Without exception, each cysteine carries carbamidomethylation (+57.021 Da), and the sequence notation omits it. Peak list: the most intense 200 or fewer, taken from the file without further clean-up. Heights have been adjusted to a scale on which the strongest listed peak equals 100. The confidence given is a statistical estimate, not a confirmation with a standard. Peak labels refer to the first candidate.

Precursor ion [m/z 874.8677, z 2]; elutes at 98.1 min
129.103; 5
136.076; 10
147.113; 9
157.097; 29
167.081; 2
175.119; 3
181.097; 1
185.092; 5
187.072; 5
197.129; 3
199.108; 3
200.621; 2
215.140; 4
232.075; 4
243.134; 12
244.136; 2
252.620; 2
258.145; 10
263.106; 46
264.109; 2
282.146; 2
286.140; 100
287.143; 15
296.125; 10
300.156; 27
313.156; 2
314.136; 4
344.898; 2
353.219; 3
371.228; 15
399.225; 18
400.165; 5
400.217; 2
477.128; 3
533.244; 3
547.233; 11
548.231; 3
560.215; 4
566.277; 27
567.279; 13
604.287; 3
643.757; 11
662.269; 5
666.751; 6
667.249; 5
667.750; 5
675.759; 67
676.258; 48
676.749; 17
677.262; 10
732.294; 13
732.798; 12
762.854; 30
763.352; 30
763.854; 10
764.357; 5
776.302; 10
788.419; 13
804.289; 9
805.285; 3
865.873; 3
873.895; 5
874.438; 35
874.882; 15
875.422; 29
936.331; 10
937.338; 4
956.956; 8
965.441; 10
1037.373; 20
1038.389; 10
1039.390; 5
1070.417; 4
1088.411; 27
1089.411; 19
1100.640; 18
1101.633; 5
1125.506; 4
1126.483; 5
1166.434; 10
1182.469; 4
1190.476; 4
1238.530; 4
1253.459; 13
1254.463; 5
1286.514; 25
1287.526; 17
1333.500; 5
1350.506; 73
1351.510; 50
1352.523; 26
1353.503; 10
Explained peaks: b3 = 286.14; y11 = 1350.51; y11(2+) = 675.76; y11+i = 1351.51; y11(2+)+i = 676.26; y2 = 263.11; b2 = 157.10; int(GEL) = 300.16; y11+2i = 1352.52; y11-CH4SO = 1286.51; y8 = 1037.37; b4 = 399.23; y11-CH4SO+i = 1287.53; a4 = 371.23; b3+i = 287.14; y10 = 1253.46; y12(2+) = 732.29; int(EL) = 243.13; y12(2+)+i = 732.80; y11-CH4SO(2+) = 643.76; y4 = 547.23; a3 = 258.15; y9 = 1166.43; y6 = 776.30; y7 = 936.33; int(PSE-H2O) = 296.13; y11-H2O(2+) = 666.75; y11-H2O(2+)+i = 667.25; int(PS) = 185.09; y3 = 400.17; a2 = 129.10; y10+i = 1254.46; int(GE) = 187.07; y11-H2O(2+)+2i = 667.75; y7+i = 937.34; int(PSE) = 314.14; int(EL-CO) = 215.14; y2-CH4SO = 199.11; y4+i = 548.23; y2+i = 264.11; int(PS-H2O) = 167.08; int(GEL-H2O) = 282.15; int(EL)+i = 244.14
Candidates:
* VGELPSETCNDFHPM[+15.9949], 99%
Formula: C73H109N19O27S2
Precursor mass error: +1.5 ppm
Intensity explained: 63%
Bond coverage: 11 of 14
Source protein: Engulfment and cell motility protein 1 (ELMO1, Q92556)
Position in protein: 430-444
Taxon: Homo sapiens
Residues the ladder does not order: V1-G2, N10-D11, P14-M15

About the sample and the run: Species: Homo sapiens. Conditions of this sample: material: peripheral blood mononuclear cell nuclear extract; treatment: none (nuclear proteome); extract: nuclear extract, FASP digest; method: label-free, SAX fractionation; fraction: SAX pH 6. Precursors were fragmented using HCD.